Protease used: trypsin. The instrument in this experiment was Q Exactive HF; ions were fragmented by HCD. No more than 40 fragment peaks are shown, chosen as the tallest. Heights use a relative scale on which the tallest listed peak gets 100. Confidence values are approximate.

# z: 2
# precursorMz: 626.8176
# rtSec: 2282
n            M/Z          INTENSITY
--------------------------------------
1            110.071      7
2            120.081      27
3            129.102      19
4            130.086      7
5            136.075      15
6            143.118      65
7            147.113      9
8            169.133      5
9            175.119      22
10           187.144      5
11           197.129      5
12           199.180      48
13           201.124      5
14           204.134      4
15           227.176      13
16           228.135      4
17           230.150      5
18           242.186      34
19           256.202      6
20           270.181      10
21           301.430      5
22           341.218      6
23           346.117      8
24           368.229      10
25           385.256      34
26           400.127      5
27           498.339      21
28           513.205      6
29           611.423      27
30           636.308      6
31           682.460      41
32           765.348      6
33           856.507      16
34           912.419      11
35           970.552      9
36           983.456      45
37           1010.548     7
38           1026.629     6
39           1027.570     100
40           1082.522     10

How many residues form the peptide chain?
The peptide has 10 residues.

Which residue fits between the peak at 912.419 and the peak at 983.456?
The gap equals 71.037 and corresponds to alanine (A), which has a residue mass of 71.037.

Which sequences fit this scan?
1. [+57.0215]-IVAFENAFER	85%

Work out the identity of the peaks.
143.118 = a1, 983.456 = y8, 242.186 = a2, 120.081 = immonium F, 175.119 = y1, 912.419 = y7, 270.181 = b2, 1082.522 = y9, 636.308 = y5, 765.348 = y6, 341.218 = b3

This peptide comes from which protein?
General vesicular transport factor p115 (USO1, A0A3Q2HND6), residues 207 to 216.

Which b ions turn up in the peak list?
b2 and b3.